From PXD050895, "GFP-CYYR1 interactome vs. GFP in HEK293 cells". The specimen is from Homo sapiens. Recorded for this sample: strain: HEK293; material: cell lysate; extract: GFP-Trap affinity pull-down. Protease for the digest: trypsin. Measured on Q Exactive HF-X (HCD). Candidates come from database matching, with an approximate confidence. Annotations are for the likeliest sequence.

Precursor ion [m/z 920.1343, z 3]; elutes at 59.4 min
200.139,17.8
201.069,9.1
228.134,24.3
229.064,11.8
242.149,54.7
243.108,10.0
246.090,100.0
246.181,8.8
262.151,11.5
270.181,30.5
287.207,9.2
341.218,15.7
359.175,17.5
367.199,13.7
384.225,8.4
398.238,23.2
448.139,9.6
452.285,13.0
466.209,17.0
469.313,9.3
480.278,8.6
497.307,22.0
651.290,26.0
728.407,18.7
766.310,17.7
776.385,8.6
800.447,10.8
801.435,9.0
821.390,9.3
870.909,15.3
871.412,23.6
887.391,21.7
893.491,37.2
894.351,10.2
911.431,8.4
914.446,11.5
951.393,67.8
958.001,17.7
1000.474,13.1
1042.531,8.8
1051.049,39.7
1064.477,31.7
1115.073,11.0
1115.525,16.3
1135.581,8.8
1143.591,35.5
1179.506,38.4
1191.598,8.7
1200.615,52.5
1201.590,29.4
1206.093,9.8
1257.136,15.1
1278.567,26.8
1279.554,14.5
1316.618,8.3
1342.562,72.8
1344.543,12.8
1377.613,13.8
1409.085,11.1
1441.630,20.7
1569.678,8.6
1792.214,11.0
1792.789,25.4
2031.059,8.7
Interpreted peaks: {"246.181": "y(2)", "728.407": "y(6)", "800.447": "y(14)(2+)", "893.491": "y(16)(2+)", "958.001": "y(17)(2+)", "1051.049": "y(18)(2+)", "1115.073": "y(19)(2+)", "1143.591": "y(20)(2+)", "1200.615": "y(21)(2+)", "1257.136": "y(22)(2+)", "246.090": "b(2)", "359.175": "b(3)", "1042.531": "y(18)-17(2+)", "1191.598": "y(21)-18(2+)", "229.064": "b(2)-17", "914.446": "p-17(3+)"}
Proposed sequence: MNINGQWEGEVNGRKGLFPFTHVK
Match probability: 90%
Mods: none
Chemical formula: C124H188N36O34S
Theoretical neutral mass: 2757.3809 Da
Bond coverage: 10 of 23
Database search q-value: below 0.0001
Protein match: Crk-like protein (CRKL, P46109)
Order not shown by the fragments: M1-N2, G9-E10, V11-F18, P19-H22, V23-K24